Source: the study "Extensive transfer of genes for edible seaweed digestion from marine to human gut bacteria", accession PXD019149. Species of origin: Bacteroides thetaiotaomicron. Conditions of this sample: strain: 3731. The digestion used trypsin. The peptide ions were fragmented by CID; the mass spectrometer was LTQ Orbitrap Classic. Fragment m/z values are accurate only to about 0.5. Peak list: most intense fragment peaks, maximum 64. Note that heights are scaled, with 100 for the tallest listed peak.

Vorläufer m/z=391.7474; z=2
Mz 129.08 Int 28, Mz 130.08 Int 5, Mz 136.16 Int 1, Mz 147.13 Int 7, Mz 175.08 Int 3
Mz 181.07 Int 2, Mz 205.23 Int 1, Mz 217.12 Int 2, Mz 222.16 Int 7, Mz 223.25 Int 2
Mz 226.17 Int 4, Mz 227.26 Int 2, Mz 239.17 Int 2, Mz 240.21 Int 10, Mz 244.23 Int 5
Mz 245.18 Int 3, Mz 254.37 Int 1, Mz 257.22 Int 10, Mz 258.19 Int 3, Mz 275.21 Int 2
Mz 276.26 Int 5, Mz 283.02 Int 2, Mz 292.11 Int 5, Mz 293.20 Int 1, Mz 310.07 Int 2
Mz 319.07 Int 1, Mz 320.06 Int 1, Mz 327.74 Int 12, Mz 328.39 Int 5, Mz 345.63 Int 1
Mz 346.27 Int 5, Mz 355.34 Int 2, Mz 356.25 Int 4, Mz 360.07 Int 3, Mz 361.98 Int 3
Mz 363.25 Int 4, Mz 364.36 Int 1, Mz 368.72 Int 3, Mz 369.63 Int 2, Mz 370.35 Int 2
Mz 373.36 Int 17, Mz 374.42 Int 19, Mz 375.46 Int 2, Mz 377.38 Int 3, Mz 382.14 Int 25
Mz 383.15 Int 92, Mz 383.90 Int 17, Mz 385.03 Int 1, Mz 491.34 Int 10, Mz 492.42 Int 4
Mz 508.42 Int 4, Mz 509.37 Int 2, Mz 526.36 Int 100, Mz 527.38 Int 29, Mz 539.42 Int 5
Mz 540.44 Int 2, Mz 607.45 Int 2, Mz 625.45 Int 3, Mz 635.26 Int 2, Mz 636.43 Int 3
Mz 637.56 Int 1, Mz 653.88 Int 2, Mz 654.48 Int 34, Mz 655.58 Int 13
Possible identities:
1) KKPGQPK [95%]
Monoisotopic mass: 781.4810 Da
Mass error: -1.0 ppm
Intensity explained: 64%
Bonds covered: 4 of 6
Measured neutral mass: 781.480 Da
Peak annotations:
Mz 129.08 Int 28 <y1-H2O+>, Mz 130.08 Int 5 <unknown>, Mz 136.16 Int 1 <unknown>, Mz 147.13 Int 7 <y1+>, Mz 175.08 Int 3 <unknown>
Mz 181.07 Int 2 <unknown>, Mz 205.23 Int 1 <unknown>, Mz 217.12 Int 2 <unknown>, Mz 222.16 Int 7 <unknown>, Mz 223.25 Int 2 <unknown>
Mz 226.17 Int 4 <y2-H2O+>, Mz 227.26 Int 2 <unknown>, Mz 239.17 Int 2 <unknown>, Mz 240.21 Int 10 <b2-NH3+>, Mz 244.23 Int 5 <y2+>
Mz 245.18 Int 3 <unknown>, Mz 254.37 Int 1 <unknown>, Mz 257.22 Int 10 <b2+>, Mz 258.19 Int 3 <unknown>, Mz 275.21 Int 2 <unknown>
Mz 276.26 Int 5 <unknown>, Mz 283.02 Int 2 <unknown>, Mz 292.11 Int 5 <unknown>, Mz 293.20 Int 1 <unknown>, Mz 310.07 Int 2 <unknown>
Mz 319.07 Int 1 <unknown>, Mz 320.06 Int 1 <unknown>, Mz 327.74 Int 12 <y6++>, Mz 328.39 Int 5 <unknown>, Mz 345.63 Int 1 <unknown>
Mz 346.27 Int 5 <unknown>, Mz 355.34 Int 2 <y3-NH3+>, Mz 356.25 Int 4 <unknown>, Mz 360.07 Int 3 <unknown>, Mz 361.98 Int 3 <unknown>
Mz 363.25 Int 4 <unknown>, Mz 364.36 Int 1 <unknown>, Mz 368.72 Int 3 <unknown>, Mz 369.63 Int 2 <unknown>, Mz 370.35 Int 2 <unknown>
Mz 373.36 Int 17 <unknown>, Mz 374.42 Int 19 <unknown>, Mz 375.46 Int 2 <unknown>, Mz 377.38 Int 3 <unknown>, Mz 382.14 Int 25 <unknown>
Mz 383.15 Int 92 <prec-H2O++>, Mz 383.90 Int 17 <unknown>, Mz 385.03 Int 1 <unknown>, Mz 491.34 Int 10 <unknown>, Mz 492.42 Int 4 <unknown>
Mz 508.42 Int 4 <unknown>, Mz 509.37 Int 2 <unknown>, Mz 526.36 Int 100 <y5+>, Mz 527.38 Int 29 <y5+ isotope>, Mz 539.42 Int 5 <b5+>
Mz 540.44 Int 2 <b5+ isotope>, Mz 607.45 Int 2 <unknown>, Mz 625.45 Int 3 <unknown>, Mz 635.26 Int 2 <unknown>, Mz 636.43 Int 3 <b6+>
Mz 637.56 Int 1 <b6+ isotope>, Mz 653.88 Int 2 <unknown>, Mz 654.48 Int 34 <y6+>, Mz 655.58 Int 13 <y6+ isotope>